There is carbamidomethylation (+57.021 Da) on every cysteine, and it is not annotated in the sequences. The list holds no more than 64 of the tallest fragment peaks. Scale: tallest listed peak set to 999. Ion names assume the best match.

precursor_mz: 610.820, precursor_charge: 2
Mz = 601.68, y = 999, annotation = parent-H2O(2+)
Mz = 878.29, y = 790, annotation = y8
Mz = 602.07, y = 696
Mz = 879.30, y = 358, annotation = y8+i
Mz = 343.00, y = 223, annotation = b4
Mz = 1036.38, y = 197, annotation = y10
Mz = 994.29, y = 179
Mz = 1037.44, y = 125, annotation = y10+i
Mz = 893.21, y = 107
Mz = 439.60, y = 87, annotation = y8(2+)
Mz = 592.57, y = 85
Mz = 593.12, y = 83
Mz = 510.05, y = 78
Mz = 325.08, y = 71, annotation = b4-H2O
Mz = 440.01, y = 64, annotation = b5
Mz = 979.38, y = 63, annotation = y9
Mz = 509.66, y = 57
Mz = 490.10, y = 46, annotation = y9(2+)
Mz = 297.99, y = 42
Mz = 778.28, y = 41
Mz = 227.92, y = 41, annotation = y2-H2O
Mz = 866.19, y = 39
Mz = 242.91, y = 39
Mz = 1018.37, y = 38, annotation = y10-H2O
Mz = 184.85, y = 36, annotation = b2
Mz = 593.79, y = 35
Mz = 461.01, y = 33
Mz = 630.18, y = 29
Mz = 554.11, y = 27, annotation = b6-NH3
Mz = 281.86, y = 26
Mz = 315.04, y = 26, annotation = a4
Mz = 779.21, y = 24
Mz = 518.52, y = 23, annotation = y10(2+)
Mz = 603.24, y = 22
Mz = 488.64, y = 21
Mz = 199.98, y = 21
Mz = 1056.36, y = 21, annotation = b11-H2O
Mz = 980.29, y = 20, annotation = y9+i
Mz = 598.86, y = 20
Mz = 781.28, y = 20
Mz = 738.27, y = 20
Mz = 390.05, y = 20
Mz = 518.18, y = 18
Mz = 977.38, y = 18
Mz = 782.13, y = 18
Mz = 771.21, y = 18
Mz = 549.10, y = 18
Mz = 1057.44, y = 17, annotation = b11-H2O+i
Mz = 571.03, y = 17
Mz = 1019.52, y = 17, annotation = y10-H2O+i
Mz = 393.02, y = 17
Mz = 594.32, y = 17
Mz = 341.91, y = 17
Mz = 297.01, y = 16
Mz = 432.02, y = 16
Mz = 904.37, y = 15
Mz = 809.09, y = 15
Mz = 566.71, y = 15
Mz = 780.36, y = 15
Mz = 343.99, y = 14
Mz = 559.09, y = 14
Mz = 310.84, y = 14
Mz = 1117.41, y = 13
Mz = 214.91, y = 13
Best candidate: ALGTPMFADAVK, almost certain
Mods: none
Chemical formula: C55H89N13O16S
Calculated monoisotopic mass: 1219.6271 Da
Cleavages seen: 4 of 11
Neutral mass: 1219.625 Da

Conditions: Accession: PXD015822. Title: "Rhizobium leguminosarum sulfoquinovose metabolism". Material from Rhizobium cf. leguminosarum was analysed. Conditions of this sample: material: whole cell lysate; treatment: sulfoquinovose. Digested with trypsin. MS/MS on LTQ Orbitrap Elite, fragmentation by CID. Low-resolution MS/MS; allow 0.5 m/z on fragment masses.